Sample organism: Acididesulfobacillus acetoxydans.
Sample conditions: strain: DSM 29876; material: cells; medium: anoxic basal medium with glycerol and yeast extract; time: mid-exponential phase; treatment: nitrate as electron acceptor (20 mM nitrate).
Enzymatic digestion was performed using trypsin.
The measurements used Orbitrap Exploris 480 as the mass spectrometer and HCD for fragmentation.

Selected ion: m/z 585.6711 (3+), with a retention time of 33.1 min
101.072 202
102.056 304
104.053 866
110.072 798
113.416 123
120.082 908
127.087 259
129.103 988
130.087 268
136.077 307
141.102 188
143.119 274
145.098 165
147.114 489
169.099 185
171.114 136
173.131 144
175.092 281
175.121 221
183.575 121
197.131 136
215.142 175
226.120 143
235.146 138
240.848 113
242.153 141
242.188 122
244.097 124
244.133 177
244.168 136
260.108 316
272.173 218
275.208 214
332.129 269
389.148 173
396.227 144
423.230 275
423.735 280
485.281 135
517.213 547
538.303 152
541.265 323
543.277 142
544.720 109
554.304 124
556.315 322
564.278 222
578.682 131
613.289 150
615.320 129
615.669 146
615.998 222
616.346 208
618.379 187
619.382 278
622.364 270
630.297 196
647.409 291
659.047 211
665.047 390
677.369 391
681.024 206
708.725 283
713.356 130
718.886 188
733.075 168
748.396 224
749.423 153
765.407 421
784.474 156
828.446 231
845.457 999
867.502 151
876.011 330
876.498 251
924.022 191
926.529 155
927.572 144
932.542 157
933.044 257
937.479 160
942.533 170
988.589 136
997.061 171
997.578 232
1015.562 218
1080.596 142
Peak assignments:
y1	175.121
y2	272.173
y4	564.278
y5	677.369
y6	748.396
y7	845.457
y7²⁺	423.230
y9	1015.562
b2	171.114
b3	242.153
b6	485.281
b7	556.315
y7-NH3	828.446
b7-H2O	538.303
a2	143.119
imm E	102.056
imm Y	136.077
y7²⁺ M+1	423.735
Rank 1: AVAAATAALGLPAIYEPR
Chance of being right: 0.99
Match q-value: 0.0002
From protein: Ferredoxin hydrogenase (DEACI_0834, A0A8S0WEJ3)
Protein positions: 20-37
Organism: Acididesulfobacillus acetoxydans
Observed mass: 1753.991 Da
Stretches of unproven order: A1-V2, A4-T6, A8-L9, G10-L11, Y15-E16
Further peaks fit a co-eluting peptide: MQEQITAMELQNLREAIAAHTLSAKK [z=5] - y1 147.114, b2 260.108, y2 275.208, b3 389.148, b4 517.213, b5 630.297, y6 647.409, y7 784.474